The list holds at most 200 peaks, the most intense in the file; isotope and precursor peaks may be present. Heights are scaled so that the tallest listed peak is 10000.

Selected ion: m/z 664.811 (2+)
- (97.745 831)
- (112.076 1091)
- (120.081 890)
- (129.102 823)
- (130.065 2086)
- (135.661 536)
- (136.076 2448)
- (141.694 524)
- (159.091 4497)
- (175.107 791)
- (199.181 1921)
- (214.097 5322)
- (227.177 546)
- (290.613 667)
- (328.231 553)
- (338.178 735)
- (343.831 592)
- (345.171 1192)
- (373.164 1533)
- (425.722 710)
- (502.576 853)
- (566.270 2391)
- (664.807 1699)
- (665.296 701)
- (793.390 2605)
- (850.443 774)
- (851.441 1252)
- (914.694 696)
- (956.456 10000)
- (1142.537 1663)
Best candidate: WWYNINNYR 99%
Elemental formula: C64H81N17O15
Theoretical neutral mass: 1327.6098 Da
Explained intensity: 56%
Bond coverage: 5 of 8
Observed mass: 1327.607 Da
Peak annotations:
ion	m/z
y2	338.18
y4	566.27
y6	793.39
y7	956.46
y8	1142.54
b2	373.16
a2	345.17
precursor++	664.81
imm. Y	136.08
imm. W	159.09

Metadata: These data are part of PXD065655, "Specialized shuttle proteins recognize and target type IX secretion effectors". organism=Flavobacterium johnsoniae. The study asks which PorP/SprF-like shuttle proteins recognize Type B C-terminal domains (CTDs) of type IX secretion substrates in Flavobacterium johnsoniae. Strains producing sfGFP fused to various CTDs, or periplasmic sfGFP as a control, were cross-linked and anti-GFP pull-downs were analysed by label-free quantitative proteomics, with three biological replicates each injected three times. Sample conditions: strain: CJ1827 (streptomycin-resistant derivative of ATCC 17061); material: cell lysate; medium: Casitone Yeast Extract (CYE); extract: anti-GFP co-immunoprecipitation after DSSO cross-linking. Cleavage enzyme: trypsin. Recorded on Q Exactive Plus. Processing: isotope clusters collapsed and converted to charge 1; other peaks left as measured.